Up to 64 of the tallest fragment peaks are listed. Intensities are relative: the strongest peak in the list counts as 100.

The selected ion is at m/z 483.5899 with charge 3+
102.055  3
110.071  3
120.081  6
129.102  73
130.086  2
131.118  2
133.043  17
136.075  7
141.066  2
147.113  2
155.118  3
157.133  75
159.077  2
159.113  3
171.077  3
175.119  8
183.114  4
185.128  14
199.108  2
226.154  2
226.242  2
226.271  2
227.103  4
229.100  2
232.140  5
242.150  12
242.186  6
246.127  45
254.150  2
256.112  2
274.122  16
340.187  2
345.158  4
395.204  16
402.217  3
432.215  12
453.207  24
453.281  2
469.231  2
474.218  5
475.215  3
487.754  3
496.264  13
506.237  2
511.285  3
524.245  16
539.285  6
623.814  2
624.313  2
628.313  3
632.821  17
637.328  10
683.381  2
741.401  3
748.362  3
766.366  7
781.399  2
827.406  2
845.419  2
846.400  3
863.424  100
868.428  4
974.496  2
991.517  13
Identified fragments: 175.119 y1 | 232.140 y2 | 395.204 y3 | 524.245 y4 | 637.328 y5 | 766.366 y6 | 863.424 y7 | 432.215 y7(2+) | 991.517 y8 | 496.264 y8(2+) | 632.821 y10(2+) | 185.128 b2 | 345.158 b3 | 506.237 y4-18 | 748.362 y6-18 | 845.419 y7-18 | 846.400 y7-17 | 974.496 y8-17 | 487.754 y8-17(2+) | 623.814 y10-18(2+) | 624.313 y10-17(2+) | 157.133 a2 | 199.108 internal PE-28 | 226.154 internal KP | 227.103 internal PE | 242.186 internal LK | 246.127 internal LC[+57.0215]-28 | 274.122 internal LC[+57.0215] | 340.187 internal PEI | 402.217 internal C[+57.0215]LK | 469.231 internal PEIE | 102.055 immonium E | 133.043 immonium C(cam) | 136.075 immonium Y
Ranked matches:
- ALC[+57.0215]LKPEIEYGR | 99%
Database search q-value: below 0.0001
Residues whose order the peaks leave open: A1-L2

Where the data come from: Cleavage enzyme: trypsin. Acquired on Orbitrap Exploris 480.